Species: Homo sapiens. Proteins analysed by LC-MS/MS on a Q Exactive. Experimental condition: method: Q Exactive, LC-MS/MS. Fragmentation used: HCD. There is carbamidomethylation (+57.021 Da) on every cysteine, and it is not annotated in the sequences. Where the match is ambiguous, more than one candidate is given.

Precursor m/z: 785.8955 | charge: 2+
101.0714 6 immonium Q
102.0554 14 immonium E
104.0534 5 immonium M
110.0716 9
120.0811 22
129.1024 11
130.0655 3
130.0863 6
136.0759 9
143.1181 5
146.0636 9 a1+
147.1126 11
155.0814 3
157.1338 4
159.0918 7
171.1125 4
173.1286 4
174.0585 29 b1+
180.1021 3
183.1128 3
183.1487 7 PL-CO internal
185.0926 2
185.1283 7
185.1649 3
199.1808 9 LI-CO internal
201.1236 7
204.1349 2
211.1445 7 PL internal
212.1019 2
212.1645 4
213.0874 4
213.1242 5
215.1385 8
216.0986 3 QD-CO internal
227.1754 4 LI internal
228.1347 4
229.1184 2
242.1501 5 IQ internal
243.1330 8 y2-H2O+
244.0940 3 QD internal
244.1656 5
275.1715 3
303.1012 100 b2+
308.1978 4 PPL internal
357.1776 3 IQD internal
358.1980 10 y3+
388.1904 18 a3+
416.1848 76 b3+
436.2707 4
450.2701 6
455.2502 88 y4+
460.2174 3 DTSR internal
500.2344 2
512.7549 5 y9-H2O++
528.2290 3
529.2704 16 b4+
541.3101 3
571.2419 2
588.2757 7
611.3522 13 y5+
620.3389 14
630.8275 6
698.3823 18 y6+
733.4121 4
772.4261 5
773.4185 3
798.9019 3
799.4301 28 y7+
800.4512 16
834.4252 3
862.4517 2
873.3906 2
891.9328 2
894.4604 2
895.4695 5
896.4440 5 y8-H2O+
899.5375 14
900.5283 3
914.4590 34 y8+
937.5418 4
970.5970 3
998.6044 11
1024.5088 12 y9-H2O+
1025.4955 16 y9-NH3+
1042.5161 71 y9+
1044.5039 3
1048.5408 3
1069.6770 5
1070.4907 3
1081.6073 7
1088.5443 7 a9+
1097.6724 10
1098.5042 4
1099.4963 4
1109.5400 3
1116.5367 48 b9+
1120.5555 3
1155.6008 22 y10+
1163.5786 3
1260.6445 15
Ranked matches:
1. (ac)-MELIQDTSRPPLE (99%)
Modified residues: acetylation on the N-terminus
Chemical formula: C67H111N17O24S
Calculated mass: 1569.7709 Da
Share of listed intensity explained: 67%
Residues whose order the peaks leave open: P11-E13